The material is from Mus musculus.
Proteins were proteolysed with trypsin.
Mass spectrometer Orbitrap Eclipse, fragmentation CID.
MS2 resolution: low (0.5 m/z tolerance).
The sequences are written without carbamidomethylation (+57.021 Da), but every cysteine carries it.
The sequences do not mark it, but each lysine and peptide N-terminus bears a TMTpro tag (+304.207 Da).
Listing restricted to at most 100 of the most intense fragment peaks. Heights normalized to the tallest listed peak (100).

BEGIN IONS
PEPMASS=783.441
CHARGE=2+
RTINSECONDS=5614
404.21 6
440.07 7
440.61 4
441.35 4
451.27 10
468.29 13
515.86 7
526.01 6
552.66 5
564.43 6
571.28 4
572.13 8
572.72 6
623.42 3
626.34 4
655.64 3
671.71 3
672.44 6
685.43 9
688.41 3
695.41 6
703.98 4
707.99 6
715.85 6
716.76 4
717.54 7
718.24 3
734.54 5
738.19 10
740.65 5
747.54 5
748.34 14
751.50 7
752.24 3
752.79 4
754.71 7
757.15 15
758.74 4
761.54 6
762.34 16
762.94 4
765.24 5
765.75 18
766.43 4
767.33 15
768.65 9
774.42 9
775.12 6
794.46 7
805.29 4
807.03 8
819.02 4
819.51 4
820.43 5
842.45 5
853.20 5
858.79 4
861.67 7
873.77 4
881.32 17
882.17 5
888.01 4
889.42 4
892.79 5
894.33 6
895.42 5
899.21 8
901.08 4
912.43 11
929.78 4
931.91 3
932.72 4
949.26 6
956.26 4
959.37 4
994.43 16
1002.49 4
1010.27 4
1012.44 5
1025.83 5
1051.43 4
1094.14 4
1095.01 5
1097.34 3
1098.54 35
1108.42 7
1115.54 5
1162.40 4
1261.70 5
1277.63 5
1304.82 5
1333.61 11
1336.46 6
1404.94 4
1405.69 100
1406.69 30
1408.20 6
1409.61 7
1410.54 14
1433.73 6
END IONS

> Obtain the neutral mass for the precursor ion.
Neutral mass = 2 × (m/z − 1.00728) = 1564.867 Da.

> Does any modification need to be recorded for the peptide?
None.

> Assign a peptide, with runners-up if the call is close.
* YWQVLGGPVSR (0.99)

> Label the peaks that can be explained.
468.29 = b1; 572.13 = y6; 626.34 = a2; 685.43 = y7; 765.24 = b3-NH3; 767.33 = y8-NH3; 774.42 = p-H2O(2+); 881.32 = b4; 882.17 = b4 13C; 912.43 = y9; 994.43 = b5; 1051.43 = b6; 1098.54 = y10; 1108.42 = b7